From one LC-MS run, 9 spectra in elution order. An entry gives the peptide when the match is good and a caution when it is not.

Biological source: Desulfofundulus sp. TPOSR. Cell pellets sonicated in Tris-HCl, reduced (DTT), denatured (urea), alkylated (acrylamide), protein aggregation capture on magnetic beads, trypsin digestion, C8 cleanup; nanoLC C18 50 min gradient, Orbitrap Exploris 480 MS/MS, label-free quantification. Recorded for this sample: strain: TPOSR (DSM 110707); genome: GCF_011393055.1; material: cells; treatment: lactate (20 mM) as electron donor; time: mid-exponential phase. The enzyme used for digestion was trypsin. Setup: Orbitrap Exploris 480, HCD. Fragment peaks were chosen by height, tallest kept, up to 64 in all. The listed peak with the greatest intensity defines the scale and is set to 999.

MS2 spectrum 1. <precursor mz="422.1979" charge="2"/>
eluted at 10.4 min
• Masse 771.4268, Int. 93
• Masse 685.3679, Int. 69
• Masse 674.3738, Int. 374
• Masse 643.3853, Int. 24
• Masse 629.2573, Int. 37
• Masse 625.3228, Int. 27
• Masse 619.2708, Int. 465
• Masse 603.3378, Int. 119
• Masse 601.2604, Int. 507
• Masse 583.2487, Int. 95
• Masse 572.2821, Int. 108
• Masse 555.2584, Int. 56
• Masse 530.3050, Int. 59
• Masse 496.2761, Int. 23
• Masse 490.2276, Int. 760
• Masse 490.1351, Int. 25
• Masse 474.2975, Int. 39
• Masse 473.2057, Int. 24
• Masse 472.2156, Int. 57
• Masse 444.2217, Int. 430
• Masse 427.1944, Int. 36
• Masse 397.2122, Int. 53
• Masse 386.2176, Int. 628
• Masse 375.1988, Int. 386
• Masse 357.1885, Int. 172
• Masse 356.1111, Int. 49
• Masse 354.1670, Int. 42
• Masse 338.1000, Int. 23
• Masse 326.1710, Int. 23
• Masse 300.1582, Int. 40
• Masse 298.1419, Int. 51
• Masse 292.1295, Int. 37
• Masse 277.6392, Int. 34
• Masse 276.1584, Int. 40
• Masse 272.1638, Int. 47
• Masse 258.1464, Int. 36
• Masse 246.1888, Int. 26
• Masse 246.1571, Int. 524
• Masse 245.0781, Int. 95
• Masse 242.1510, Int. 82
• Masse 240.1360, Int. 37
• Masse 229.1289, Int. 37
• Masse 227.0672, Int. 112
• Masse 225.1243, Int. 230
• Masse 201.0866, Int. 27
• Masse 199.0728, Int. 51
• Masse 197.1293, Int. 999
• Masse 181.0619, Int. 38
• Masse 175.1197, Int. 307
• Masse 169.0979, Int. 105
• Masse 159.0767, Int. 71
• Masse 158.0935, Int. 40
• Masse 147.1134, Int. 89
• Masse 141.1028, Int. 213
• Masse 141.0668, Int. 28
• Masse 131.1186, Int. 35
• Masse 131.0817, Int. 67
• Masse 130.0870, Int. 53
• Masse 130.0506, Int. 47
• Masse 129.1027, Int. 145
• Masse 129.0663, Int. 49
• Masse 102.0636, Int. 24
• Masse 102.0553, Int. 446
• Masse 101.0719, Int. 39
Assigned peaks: y_1 (175.1197); y_2 (246.1571); y_3 (375.1988); y_4 (490.2276); y_5 (619.2708); b_2 (225.1243); b_3 (354.1670); y_1-NH3 (158.0935); y_2-NH3 (229.1289); y_3-H2O (357.1885); y_4-H2O (472.2156); y_4-NH3 (473.2057); y_5-H2O (601.2604); a_2 (197.1293); a_3 (326.1710); EA internal (201.0866); ED-H2O internal (227.0672); ED internal (245.0781); imm E (102.0553)
Top candidate: [Glu->pyro-Glu]-ELEDEAR (moderate, 75%)
Observed mass: 842.381 Da

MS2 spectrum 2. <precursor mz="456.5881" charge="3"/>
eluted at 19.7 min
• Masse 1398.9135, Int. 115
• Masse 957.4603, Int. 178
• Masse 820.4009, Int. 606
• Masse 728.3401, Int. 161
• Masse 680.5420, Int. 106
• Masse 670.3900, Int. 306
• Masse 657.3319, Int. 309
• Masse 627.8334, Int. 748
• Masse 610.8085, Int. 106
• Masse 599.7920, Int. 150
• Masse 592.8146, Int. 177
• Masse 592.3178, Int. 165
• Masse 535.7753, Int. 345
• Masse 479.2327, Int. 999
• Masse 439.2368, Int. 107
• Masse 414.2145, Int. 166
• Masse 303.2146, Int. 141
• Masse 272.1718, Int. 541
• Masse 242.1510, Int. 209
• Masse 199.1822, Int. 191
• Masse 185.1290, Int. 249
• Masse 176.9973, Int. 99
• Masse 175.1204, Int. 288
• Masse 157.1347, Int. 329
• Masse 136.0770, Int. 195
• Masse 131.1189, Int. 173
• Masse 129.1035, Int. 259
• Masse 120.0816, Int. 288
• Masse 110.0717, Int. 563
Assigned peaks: y_1 (175.1204); y_2 (303.2146); y_6 (657.3319); y_7 (820.4009); y_8 (957.4603); y_8^2 (479.2327); y_9^2 (535.7753); y_10^2 (592.3178); y_11^2 (627.8334); b_2 (185.1290); a_2 (157.1347); LHY internal (414.2145); imm H (110.0717); imm Y (136.0770); y_10^2 13C (592.8146)
Top candidate: IALLHYAD[Dehydrated]GEKR (weak, 55%); IALLHYADGE[Dehydrated]KR (very weak, 30%)
The fragments leave the site open.
Observed mass: 1366.742 Da

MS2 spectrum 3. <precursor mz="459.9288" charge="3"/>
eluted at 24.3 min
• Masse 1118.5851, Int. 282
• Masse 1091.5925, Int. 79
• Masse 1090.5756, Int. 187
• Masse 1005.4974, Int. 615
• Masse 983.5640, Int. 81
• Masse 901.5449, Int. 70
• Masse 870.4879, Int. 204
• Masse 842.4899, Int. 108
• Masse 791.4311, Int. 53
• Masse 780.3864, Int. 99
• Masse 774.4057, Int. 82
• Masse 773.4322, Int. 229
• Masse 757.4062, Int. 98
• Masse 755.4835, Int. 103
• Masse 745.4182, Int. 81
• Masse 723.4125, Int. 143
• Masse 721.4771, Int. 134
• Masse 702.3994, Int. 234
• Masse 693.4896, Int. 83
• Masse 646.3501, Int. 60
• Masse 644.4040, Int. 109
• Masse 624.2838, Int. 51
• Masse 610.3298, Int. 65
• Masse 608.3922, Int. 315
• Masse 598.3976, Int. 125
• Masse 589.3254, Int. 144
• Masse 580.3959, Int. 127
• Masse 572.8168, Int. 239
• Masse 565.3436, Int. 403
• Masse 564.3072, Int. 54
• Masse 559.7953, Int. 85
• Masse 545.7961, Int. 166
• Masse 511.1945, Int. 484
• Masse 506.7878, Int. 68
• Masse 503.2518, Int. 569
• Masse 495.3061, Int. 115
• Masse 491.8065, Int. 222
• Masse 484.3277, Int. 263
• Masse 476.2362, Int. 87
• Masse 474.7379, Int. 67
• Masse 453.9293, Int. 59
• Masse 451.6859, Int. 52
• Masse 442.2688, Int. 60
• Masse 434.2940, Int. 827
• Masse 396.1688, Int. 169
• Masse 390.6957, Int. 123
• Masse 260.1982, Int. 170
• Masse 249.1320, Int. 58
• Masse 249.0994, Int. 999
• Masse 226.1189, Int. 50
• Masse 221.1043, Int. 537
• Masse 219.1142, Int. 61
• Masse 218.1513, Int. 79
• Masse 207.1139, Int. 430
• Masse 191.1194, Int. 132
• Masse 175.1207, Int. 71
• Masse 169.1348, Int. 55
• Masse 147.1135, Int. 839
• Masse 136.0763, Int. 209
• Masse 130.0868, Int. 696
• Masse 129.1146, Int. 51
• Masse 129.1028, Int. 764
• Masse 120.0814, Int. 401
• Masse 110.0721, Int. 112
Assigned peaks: y_1 (147.1135); y_2 (260.1982); y_6 (598.3976); y_8^2 (434.2940); y_9^2 (491.8065); y_10^2 (565.3436); b_2 (249.0994); b_3 (396.1688); b_4 (511.1945); b_5 (624.2838); b_6 (780.3864); b_6^2 (390.6957); b_8^2 (474.7379); b_9 (1005.4974); b_9^2 (503.2518); b_10 (1118.5851); b_10^2 (559.7953); y_1-H2O (129.1028); y_1-NH3 (130.0868); a_2 (221.1043); parent-H2O^3 (453.9293); PAG internal (226.1189); imm H (110.0721); imm F (120.0814); imm R (129.1146)
Top candidate: [Glu->pyro-Glu]-EHFDLRPAGIIK (moderate, 75%)
Observed mass: 1376.765 Da

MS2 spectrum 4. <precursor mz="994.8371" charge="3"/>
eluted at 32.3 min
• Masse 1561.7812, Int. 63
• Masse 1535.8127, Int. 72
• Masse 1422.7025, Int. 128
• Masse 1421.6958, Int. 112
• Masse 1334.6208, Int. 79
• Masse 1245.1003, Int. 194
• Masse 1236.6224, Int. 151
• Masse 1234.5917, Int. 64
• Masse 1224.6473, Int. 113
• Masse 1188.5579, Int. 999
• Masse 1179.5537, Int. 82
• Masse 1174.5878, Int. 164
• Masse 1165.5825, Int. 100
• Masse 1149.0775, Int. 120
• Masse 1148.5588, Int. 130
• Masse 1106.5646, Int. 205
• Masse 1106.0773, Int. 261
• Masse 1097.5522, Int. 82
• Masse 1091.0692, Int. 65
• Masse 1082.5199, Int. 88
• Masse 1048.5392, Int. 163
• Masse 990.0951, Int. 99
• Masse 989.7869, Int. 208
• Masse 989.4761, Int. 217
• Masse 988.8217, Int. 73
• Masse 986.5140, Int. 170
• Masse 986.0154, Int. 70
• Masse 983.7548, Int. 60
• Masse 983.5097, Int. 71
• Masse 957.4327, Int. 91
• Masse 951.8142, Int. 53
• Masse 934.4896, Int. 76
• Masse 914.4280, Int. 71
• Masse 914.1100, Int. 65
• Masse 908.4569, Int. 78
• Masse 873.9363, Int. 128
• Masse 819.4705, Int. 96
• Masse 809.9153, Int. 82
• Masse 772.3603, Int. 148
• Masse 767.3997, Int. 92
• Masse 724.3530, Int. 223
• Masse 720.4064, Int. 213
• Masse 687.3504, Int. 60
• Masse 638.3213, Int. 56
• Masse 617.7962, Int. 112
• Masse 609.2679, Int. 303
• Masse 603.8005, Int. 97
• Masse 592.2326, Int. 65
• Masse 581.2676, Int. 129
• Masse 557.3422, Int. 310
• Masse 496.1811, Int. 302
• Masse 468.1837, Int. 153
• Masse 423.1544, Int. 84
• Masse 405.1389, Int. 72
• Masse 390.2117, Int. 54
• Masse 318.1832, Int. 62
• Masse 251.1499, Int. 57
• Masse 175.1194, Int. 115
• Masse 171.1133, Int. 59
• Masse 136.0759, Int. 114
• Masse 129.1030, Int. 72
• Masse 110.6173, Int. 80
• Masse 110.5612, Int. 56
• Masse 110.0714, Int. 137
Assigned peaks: y_1 (175.1194); y_5 (557.3422); y_6 (720.4064); y_7 (819.4705); y_8 (934.4896); y_9 (1048.5392); y_11 (1236.6224); y_13 (1422.7025); y_20^2 (1106.0773); y_21^2 (1174.5878); b_4 (423.1544); b_7 (772.3603); b_11 (1234.5917); b_11^2 (617.7962); b_13^2 (724.3530); b_16^2 (873.9363); b_20^2 (1082.5199); y_20-NH3^2 (1097.5522); y_21-H2O^2 (1165.5825); b_4-H2O (405.1389); parent-H2O^3 (988.8217); imm H (110.0714); imm Y (136.0759)
Top candidate: GDYSLVHPLDHVNLGQ[Deamidated]STNDVYPTALR (moderate, 65%); GDYSLVHPLDHVN[Deamidated]LGQSTNDVYPTALR (very weak, 15%); GDYSLVHPLDHVNLGQSTNDVYPTALR via the M+1 peak (very weak, 5%)
Observed mass: 2981.489 Da

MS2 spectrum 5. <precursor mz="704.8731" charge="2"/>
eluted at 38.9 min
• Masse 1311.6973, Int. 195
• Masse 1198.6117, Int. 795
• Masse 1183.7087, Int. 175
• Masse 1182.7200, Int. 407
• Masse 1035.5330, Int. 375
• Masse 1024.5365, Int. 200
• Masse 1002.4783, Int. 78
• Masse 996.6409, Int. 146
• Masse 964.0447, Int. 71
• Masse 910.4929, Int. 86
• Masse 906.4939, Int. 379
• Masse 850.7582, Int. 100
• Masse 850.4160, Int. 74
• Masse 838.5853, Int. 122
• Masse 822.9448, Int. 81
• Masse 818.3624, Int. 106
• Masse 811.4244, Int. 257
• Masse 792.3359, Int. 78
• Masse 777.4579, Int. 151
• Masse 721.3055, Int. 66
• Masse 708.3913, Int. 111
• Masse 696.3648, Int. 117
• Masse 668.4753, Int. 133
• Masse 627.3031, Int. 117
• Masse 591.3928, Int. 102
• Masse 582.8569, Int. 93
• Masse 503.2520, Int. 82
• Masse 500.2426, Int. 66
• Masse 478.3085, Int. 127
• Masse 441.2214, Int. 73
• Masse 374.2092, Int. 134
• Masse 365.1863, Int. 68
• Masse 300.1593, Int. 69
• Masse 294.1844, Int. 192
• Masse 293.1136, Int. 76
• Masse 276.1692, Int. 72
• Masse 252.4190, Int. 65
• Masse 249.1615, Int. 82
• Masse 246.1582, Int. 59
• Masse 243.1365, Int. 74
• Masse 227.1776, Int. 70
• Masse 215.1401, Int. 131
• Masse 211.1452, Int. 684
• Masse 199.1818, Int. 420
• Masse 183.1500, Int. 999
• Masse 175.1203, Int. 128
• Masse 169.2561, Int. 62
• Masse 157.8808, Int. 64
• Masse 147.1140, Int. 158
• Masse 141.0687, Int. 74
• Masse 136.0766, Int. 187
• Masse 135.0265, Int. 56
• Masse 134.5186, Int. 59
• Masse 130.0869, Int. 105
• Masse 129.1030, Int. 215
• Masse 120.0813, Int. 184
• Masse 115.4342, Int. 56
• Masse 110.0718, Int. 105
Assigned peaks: y_1 (147.1140); y_2 (294.1844); y_4 (478.3085); y_5 (591.3928); y_7 (777.4579); y_8 (906.4939); y_9 (1035.5330); y_10 (1198.6117); y_11 (1311.6973); b_2 (211.1452); b_3 (374.2092); b_4 (503.2520); b_7 (818.3624); b_9 (1002.4783); y_1-H2O (129.1030); y_1-NH3 (130.0869); a_2 (183.1500); parent-NH3^2 (696.3648); YE internal (293.1136); ADL internal (300.1593); imm F (120.0813); imm Y (136.0766)
Top candidate: PLYEEADLALFK (very strong, 99%)
Precursor error: +2.2 ppm
Observed mass: 1407.732 Da

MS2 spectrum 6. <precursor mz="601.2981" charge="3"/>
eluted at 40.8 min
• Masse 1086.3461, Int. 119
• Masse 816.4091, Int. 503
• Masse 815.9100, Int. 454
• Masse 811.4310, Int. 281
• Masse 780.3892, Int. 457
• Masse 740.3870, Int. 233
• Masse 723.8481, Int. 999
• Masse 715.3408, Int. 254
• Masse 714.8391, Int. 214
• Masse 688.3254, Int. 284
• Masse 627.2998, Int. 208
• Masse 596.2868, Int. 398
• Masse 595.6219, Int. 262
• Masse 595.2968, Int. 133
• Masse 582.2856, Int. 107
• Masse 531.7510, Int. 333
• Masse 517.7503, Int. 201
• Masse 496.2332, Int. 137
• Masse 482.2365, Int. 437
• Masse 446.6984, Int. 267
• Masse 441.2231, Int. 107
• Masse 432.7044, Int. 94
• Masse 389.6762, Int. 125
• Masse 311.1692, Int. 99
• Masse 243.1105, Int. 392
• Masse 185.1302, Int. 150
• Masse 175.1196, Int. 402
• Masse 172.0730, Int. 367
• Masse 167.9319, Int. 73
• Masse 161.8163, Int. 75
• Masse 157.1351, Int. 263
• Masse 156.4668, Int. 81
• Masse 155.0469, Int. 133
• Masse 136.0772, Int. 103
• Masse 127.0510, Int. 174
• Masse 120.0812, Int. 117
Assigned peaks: y_1 (175.1196); y_3 (441.2231); y_4 (627.2998); y_5 (740.3870); y_6 (811.4310); y_11^2 (688.3254); y_12^2 (723.8481); y_13^2 (780.3892); y_14^2 (815.9100); y_15^3 (582.2856); b_2 (172.0730); b_3 (243.1105); y_12-H2O^2 (714.8391); y_12-NH3^2 (715.3408); b_2-NH3 (155.0469); parent-H2O^3 (595.2968); parent-NH3^3 (595.6219); AL-CO internal (157.1351); AL internal (185.1302); y_14^2 13C (816.4091)
Top candidate: GNALAALENVALWHER, carrying a calcium ion in place of two protons (+37.947 Da) at an undetermined site (strong, 90%)
Observed mass: 1800.872 Da

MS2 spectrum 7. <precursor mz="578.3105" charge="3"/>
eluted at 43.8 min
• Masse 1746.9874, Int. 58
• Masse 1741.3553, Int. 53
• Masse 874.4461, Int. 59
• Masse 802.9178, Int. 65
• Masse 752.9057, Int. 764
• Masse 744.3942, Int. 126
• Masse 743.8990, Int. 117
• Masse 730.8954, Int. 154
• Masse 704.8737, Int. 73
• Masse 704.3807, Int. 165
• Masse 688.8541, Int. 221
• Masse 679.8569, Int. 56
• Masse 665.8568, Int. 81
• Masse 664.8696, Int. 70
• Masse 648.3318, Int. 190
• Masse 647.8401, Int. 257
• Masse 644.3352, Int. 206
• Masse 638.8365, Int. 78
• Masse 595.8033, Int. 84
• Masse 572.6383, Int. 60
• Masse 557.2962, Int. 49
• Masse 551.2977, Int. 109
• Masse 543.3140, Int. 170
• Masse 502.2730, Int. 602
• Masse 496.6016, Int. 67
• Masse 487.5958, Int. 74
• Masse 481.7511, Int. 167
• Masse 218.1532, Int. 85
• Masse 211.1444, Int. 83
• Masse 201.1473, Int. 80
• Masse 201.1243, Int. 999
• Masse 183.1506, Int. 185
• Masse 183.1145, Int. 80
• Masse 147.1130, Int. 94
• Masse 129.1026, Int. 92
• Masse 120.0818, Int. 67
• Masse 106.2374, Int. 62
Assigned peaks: y_1 (147.1130); y_2 (218.1532); y_5 (543.3140); y_12^2 (647.8401); y_13^2 (704.3807); y_14^2 (752.9057); y_14^3 (502.2730); y_1-H2O (129.1026); y_12-H2O^2 (638.8365); y_14-H2O^2 (743.8990); y_14-NH3^2 (744.3942); a_2 (201.1243); parent-NH3^3 (572.6383); IP-CO internal (183.1506); IP internal (211.1444)
Top candidate: DIPILITAVTDPVEAK, carrying a calcium ion in place of two protons (+37.947 Da) at an undetermined site (weak, 40%)
Observed mass: 1731.910 Da

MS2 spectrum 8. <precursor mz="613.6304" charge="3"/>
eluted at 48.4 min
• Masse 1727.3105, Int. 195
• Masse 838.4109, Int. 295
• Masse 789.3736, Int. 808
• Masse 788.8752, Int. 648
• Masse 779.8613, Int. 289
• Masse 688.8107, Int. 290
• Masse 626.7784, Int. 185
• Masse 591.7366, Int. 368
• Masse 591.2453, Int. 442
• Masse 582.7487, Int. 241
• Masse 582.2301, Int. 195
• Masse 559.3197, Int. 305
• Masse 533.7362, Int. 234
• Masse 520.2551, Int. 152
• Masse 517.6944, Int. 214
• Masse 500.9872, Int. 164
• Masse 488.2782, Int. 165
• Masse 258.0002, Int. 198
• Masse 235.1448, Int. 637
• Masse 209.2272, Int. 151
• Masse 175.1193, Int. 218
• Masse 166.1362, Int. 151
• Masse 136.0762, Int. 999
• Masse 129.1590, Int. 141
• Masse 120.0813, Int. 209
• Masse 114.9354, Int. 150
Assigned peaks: y_1 (175.1193); y_4 (488.2782); y_5 (559.3197); y_12^2 (688.8107); y_14^2 (788.8752); y_15^2 (838.4109); y_14-H2O^2 (779.8613); a_2 (235.1448); imm F (120.0813); imm Y (136.0762); y_14^2 13C (789.3736)
Top candidate: YVSLPDAYFSVAEALR and a calcium ion in place of two protons (+37.947 Da), position not fixed by the fragments (weak, 40%)
Observed mass: 1837.869 Da

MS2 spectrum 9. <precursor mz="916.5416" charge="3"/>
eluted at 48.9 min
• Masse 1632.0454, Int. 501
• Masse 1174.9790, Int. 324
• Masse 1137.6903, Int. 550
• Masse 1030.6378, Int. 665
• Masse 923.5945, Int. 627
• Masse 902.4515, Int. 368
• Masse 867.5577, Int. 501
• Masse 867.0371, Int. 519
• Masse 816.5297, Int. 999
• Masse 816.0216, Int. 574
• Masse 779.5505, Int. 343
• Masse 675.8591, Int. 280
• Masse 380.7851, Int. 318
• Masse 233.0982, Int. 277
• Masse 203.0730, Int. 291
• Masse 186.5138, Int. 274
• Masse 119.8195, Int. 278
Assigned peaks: y_15 (1632.0454); y_15^2 (816.5297); y_16^2 (867.0371); y_17^2 (923.5945); y_19^2 (1030.6378); y_21^2 (1137.6903); b_2 (233.0982); b_8 (902.4515)
Top candidate: MTIQDVDVITPQVLIN[Deamidated]IRPVVAAIK (weak, 55%); MTIQDVDVITPQ[Deamidated]VLINIRPVVAAIK (very weak, 30%)
The fragments leave the site open.
Observed mass: 2746.603 Da